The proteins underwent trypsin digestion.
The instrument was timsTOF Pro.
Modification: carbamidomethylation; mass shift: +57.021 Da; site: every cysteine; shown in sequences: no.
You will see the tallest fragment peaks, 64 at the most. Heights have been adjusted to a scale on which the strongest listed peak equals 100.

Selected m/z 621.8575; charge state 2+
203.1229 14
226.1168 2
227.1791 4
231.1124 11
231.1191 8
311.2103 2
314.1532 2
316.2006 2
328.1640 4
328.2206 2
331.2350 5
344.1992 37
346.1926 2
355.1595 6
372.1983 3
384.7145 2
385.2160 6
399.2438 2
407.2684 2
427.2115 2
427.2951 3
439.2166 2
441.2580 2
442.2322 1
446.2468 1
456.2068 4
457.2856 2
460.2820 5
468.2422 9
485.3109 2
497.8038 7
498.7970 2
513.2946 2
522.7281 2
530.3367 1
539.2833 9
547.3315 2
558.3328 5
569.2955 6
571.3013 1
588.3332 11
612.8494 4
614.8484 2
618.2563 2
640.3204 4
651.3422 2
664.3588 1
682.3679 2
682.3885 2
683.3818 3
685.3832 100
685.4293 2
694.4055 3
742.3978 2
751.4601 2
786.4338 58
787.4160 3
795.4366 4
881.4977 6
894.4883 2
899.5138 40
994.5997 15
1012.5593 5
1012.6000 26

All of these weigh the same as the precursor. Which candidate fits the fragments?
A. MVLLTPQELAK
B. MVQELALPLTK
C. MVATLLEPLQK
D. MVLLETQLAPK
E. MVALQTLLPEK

Option A. b and y ions matched: 11 for A, 2 for B, 3 for C, 6 for D and 2 for E.

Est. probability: 99%
Marked peaks:
a2 203.1229
int PQ 226.1168
b2 231.1191
a3 316.2006
int LLT 328.2206
y3 331.2350
b3 344.1992
int PQE 355.1595
y7-18(2+) 384.7145
y8-18(2+) 441.2580
int QELA 442.2322
int TPQE 456.2068
b4 457.2856
y4 460.2820
int PQEL 468.2422
y9-18(2+) 497.8038
a5 530.3367
int PQELA 539.2833
y10-18(2+) 547.3315
b5 558.3328
y5-17 571.3013
y5 588.3332
precursor-18(2+) 612.8494
y6 685.3832
y7 786.4338
y8-18 881.4977
b8-18 894.4883
y8 899.5138
y9-18 994.5997
y9 1012.6000